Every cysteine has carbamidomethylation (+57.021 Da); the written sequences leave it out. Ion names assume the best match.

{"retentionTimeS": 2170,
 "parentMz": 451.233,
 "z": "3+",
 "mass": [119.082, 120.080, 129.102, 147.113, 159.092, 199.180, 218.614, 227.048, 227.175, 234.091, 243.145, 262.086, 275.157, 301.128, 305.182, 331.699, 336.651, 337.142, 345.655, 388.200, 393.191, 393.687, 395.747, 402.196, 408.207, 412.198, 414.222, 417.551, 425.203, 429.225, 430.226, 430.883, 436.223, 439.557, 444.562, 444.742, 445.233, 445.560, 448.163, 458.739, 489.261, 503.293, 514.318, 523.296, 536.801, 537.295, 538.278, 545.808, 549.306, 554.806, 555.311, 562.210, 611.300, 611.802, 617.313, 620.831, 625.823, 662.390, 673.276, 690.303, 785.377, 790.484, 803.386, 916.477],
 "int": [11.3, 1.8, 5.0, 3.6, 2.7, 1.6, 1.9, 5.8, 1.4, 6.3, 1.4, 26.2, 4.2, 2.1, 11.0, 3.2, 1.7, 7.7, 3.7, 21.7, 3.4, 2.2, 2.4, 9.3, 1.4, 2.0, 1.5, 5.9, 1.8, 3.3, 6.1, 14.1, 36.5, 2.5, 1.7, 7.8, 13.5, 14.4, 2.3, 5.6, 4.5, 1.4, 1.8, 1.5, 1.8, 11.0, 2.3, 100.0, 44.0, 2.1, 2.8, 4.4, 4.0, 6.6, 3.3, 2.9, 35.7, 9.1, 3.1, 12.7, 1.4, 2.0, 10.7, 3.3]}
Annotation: 147.113 (y1 +K), 305.182 (y3 +GT), 436.223 (y4 +M), 218.614 (y4^2), 549.306 (y5 +L), 275.157 (y5^2), 662.390 (y6 +I), 331.699 (y6^2), 790.484 (y7 +K), 395.747 (y7^2), 545.808 (y9^2 +WN), 625.823 (y10^2 +C), 417.551 (y10^3), 262.086 (b2 +TC), 448.163 (b3 +W), 562.210 (b4 +N), 690.303 (b5 +K), 345.655 (b5^2), 803.386 (b6 +I), 402.196 (b6^2), 916.477 (b7 +L), 458.739 (b7^2), 129.102 (y1-H2O), 536.801 (y9-H2O^2), 537.295 (y9-NH3^2), 617.313 (y10-NH3^2), 673.276 (b5-NH3), 336.651 (b5-H2O^2), 337.142 (b5-NH3^2), 785.377 (b6-H2O), 393.191 (b6-H2O^2), 393.687 (b6-NH3^2), 234.091 (a2), 445.233 (precursor-H2O^3), 445.560 (precursor-NH3^3), 199.180 (int(IL-CO)), 227.175 (int(IL)), 243.145 (int(NK)), 301.128 (int(WN)), 429.225 (int(WNK)), 159.092 (immonium W)
Leading candidate: TCWNKILMGTK
P(correct): 0.99
Modified residues: only the fixed ones | Elemental formula: C59H98N16O16S2 | Calculated mass: 1350.6788 Da | Explained intensity: 80% | Bonds covered: 9 of 10 | Measured neutral mass: 1350.677 Da

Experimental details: Sample details: run type: standard. Fragment ions were generated by HCD. These are synthetic peptides, not a digest.